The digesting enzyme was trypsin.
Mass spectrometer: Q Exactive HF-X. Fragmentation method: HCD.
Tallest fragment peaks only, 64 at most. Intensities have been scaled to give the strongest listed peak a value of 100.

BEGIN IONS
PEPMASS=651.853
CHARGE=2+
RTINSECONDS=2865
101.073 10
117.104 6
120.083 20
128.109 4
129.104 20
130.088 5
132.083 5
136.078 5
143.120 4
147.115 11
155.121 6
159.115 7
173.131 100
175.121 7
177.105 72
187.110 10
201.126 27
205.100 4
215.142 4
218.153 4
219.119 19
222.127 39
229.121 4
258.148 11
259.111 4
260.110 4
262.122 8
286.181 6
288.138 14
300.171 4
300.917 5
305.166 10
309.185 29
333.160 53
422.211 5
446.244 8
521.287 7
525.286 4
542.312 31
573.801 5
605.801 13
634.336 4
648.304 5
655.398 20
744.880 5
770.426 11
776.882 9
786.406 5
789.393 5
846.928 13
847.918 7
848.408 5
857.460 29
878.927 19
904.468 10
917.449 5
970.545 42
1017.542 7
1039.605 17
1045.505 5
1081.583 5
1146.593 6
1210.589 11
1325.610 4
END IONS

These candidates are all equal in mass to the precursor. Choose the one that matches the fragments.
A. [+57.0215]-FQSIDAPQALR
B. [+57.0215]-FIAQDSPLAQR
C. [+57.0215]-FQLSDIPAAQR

C, that is, [+57.0215]-FQLSDIPAAQR.

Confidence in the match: 90%
Fragment annotation: 175.12 = y1, 542.31 = y5, 655.40 = y6, 770.43 = y7, 857.46 = y8, 970.55 = y9, 205.10 = b1, 333.16 = b2, 446.24 = b3, 648.30 = b5, 525.29 = y5-NH3, 1081.58 = y10-NH3, 177.11 = a1, 305.17 = a2, 101.07 = Q immonium, 120.08 = F immonium